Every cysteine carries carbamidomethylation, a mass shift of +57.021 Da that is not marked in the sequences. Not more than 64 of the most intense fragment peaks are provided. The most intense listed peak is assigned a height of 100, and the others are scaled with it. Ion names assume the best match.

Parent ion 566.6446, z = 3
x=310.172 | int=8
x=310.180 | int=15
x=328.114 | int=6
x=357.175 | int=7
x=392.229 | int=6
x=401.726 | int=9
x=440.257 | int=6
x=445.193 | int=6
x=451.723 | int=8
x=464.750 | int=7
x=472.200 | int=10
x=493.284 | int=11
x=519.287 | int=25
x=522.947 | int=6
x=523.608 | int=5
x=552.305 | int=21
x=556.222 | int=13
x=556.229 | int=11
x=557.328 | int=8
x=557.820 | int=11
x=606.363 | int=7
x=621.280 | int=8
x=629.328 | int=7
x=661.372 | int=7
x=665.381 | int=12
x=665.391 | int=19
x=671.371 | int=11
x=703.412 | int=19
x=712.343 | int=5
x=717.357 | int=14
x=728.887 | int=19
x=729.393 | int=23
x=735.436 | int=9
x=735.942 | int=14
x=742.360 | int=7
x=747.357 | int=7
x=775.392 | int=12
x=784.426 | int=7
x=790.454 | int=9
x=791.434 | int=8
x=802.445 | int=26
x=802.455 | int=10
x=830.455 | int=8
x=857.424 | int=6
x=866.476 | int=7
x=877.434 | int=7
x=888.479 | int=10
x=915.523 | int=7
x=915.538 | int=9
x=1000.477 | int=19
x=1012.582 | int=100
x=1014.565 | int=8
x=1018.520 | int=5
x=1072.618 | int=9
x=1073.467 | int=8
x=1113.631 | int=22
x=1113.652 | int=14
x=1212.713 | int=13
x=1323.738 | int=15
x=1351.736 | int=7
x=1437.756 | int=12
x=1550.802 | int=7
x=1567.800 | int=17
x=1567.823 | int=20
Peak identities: y2 +YK 310.180, y4 +LE 552.305, y5 +I 665.391, y6 +H 802.445, y6++ 401.726, y7 +L 915.523, y8 +P 1012.582, y9 +T 1113.631, y9++ 557.328, y10 +V 1212.713, y11++ +E 671.371, y12++ +D 728.887, b3 +LQD 357.175, y6-H2O 784.426, y11-H2O 1323.738, y13-NH3 1567.800, int(DEVT) 445.193, int(QDEV) 472.200, int(PLHILE) 703.412, y12++ iso1 729.393
Interpretation: LQDEVTPLHILEYK
How sure: 99%
Other possibilities: none
Molecular formula: C78H124N18O24; Backbone bonds with an ion: 10 of 13; From protein: Purine nucleoside phosphorylase (D1632_17085, A0A3M7L7N0); Residues: 33-46; Protein's organism: Chryseobacterium nematophagum; Observed mass: 1696.912 Da; Stretches of unproven order: L1-Q2, L11-E12, Y13-K14

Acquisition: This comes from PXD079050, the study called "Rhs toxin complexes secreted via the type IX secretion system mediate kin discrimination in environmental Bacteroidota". The sample under study is from Chryseobacterium nematophagum. Experimental condition: material: culture supernatant (secreted proteins); time: overnight culture; extract: TCA precipitation. Digest: trypsin. Instrument | timsTOF HT.